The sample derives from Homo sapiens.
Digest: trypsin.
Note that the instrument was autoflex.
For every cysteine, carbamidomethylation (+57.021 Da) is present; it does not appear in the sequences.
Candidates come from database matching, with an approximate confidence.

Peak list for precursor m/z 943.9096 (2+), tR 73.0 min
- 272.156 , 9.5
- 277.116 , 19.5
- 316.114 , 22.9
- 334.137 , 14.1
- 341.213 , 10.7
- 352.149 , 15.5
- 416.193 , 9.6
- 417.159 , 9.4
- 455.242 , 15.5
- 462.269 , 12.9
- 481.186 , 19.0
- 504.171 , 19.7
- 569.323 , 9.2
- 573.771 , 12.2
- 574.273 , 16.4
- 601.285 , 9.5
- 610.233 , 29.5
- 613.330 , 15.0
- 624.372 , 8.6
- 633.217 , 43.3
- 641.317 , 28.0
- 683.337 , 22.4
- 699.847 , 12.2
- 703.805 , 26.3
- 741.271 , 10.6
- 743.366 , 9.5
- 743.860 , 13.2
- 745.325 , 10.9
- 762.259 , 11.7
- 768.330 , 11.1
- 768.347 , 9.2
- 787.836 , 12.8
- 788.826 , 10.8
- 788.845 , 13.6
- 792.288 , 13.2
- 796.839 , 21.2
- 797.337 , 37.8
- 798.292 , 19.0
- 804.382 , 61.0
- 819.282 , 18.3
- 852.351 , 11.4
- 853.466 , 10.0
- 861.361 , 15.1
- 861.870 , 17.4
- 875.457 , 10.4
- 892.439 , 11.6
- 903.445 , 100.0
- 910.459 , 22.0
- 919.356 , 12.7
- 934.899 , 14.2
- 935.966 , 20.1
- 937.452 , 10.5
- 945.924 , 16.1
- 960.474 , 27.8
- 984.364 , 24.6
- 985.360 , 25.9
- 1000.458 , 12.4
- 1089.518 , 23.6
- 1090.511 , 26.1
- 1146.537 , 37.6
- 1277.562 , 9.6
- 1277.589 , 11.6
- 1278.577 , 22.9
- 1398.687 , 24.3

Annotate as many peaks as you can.
903.445 -> b7, 804.382 -> b6, 797.337 -> b14++ 13C, 1146.537 -> b10, 610.233 -> y5, 641.317 -> b5, 960.474 -> b8, 703.805 -> b12++, 985.360 -> y9 13C, 984.364 -> y9, 1089.518 -> b9, 316.114 -> internal EEG, 796.839 -> b14++, 277.116 -> y2-H2O, 481.186 -> y4, 798.292 -> y7, 861.870 -> b15++ 13C, 574.273 -> b10++ 13C, 455.242 -> b4, 352.149 -> y3, 861.361 -> b15++, 934.899 -> prec-H2O++, 334.137 -> y3-H2O, 787.836 -> b14-H2O++, 573.771 -> b10++, 1277.589 -> b11, 852.351 -> b15-H2O++, 768.330 -> b13++, 741.271 -> y6, 875.457 -> a7

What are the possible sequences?
AFVHWYVGEGMEEGEF (almost certain, 99%)

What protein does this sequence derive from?
Tubulin alpha-1A chain (TUBA1A, Q71U36), residues 403 to 418 (other genes whose proteins hold it: 6).

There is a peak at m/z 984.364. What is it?
m/z: 984.364 | Ion: y9 | Description: the last 9 residues (GEGMEEGEF), charge 1+

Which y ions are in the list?
y3, y4, y5, y6, y7 and y9.

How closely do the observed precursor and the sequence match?
Taking 943.9063 as the calculated m/z, the error equals +3.4 ppm.